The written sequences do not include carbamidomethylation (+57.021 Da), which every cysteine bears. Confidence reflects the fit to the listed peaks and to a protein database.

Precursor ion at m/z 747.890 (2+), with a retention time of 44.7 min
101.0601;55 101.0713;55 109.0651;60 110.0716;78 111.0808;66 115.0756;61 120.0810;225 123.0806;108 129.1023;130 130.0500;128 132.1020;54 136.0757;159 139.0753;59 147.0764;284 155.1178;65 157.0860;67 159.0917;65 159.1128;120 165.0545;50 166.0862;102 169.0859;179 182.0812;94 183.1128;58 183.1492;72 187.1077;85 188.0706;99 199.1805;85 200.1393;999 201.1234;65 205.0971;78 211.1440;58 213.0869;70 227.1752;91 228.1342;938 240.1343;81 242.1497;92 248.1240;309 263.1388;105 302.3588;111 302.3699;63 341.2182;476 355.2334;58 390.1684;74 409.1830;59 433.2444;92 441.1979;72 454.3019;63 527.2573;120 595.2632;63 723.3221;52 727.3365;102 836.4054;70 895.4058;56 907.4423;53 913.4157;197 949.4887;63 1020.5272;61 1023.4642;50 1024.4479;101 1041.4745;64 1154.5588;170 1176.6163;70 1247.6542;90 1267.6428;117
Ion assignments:
147.0764  y1 +Q
248.1240  y2 +T
527.2573  y5 +HAA
727.3365  y7 +AE
913.4157  y8 +W
1041.4745  y9 +Q
1154.5588  y10 +L
1267.6428  y11 +I
228.1342  b2 +NI
341.2182  b3 +I
454.3019  b4 +L
1176.6163  b10
1247.6542  b11 +A
130.0500  y1-NH3
895.4058  y8-H2O
1023.4642  y9-H2O
1024.4479  y9-NH3
200.1393  a2
199.1805  II-CO internal
227.1752  II internal
242.1497  LQ internal
355.2334  ILQ internal
409.1830  AEHA internal
101.0713  immonium Q
110.0716  immonium H
159.0917  immonium W
Best candidate: NIILQWAEHAATQ (99%)
PTMs: none
Calculated mass: 1493.7627 Da
Share of listed intensity explained: 61%
Backbone bonds with an ion: 9 of 12
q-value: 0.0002
Measured neutral mass: 1493.765 Da

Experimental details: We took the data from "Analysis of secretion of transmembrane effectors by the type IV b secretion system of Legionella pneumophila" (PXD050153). Species sampled: Legionella pneumophila. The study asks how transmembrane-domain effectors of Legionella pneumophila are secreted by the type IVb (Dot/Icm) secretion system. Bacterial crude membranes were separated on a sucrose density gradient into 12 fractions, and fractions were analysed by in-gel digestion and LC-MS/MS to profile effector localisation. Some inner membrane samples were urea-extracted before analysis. Proteolytic enzyme: trypsin. Setup: Q Exactive, HCD.